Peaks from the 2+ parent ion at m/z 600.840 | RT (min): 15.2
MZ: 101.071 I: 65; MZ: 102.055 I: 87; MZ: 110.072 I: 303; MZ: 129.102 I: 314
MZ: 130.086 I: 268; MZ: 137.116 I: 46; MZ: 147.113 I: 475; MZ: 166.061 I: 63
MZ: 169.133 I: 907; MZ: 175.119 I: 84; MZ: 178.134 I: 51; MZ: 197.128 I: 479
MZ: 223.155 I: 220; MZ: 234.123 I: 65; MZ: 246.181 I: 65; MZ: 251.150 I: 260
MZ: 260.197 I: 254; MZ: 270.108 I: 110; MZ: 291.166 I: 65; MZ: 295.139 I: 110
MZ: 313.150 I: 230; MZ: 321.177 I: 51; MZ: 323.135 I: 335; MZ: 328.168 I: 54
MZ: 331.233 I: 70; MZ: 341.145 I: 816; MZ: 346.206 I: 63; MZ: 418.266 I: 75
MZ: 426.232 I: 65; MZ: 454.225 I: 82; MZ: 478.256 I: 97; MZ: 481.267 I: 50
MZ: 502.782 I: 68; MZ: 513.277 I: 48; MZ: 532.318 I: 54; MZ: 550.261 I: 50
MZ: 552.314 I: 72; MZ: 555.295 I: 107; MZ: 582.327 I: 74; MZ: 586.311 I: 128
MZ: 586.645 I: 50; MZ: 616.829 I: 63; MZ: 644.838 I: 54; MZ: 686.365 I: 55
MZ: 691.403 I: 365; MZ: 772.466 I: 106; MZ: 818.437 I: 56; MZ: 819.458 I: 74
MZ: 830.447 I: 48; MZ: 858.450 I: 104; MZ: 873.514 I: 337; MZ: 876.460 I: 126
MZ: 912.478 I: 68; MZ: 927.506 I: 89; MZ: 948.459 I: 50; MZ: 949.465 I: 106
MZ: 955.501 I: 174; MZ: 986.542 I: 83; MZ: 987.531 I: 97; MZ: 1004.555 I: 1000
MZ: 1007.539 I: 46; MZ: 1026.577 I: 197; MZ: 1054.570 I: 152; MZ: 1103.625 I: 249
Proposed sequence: PVMTTRPTAVK, confident
PTMs: none
Intensity explained: 51%
Protein match: Formin-binding protein 4 (FNBP4, Q8N3X1)
Position in protein: 92-102
Taxon: Homo sapiens
Ion assignments:
y9 1004.555
a2 169.133
b2 197.128
y1 147.113
y8 873.514
y1-18 129.102
y1-17 130.086
y10 1103.625
a10 1026.577
b9 955.501
b10 1054.570
y7 772.466
b9^2 478.256
y9-17 987.531
a9 927.506
y9-18 986.542
y4 418.266
y10^2 552.314
y9^2 502.782
y2 246.181
b6 686.365
b3 328.168

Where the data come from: Source organism: Homo sapiens. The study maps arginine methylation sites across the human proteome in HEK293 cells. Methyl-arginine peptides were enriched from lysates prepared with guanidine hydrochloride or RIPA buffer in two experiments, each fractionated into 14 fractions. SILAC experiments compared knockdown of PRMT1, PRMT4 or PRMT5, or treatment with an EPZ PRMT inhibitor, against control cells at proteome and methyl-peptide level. Digestion of the proteins employed trypsin. Acquired with HCD fragmentation.